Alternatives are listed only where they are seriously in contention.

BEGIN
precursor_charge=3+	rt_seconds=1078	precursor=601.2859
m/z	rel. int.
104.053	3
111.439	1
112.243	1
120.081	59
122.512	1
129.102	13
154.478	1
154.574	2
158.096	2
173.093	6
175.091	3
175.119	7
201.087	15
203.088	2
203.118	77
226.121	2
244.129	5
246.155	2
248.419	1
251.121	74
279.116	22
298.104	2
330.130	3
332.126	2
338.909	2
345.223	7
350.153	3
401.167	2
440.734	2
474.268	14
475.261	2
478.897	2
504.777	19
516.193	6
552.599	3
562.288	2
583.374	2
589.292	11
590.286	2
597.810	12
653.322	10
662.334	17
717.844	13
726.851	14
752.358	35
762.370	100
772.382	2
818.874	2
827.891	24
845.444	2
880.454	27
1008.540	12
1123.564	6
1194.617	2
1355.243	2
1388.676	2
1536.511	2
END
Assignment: FMAEEADKKYDEVAR - almost certain, 99%
Modifications: none | Formula: C78H120N20O27S | Monoisotopic mass: 1800.8352 Da | Explained intensity: 80% | Bond coverage: 14 of 14 | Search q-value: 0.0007 | Neutral mass: 1800.836 Da
Fragment annotation:
104.053	M immonium
120.081	F immonium
173.093	internal AE-CO
175.119	y1
201.087	internal AE
244.129	internal DK
246.155	y2
251.121	a2
279.116	b2
330.130	internal AEE
332.126	internal MAE
345.223	y3
350.153	b3
401.167	internal AEEA
440.734	y7^2
474.268	y4
504.777	y8^2
562.288	y9^2
589.292	y5
597.810	y10^2
653.322	y11-H2O^2
662.334	y11^2
717.844	y12-H2O^2
726.851	y12^2
752.358	y6
762.370	y13^2
818.874	y14-H2O^2
827.891	y14^2
880.454	y7
1008.540	y8
1123.564	y9
1194.617	y10

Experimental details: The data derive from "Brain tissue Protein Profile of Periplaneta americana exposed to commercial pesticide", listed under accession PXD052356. Sample organism: Periplaneta americana. Experimental condition: material: brain tissue; treatment: commercial pesticide (Laxman Rekha). The digesting enzyme was trypsin. Measured on Q Exactive (HCD).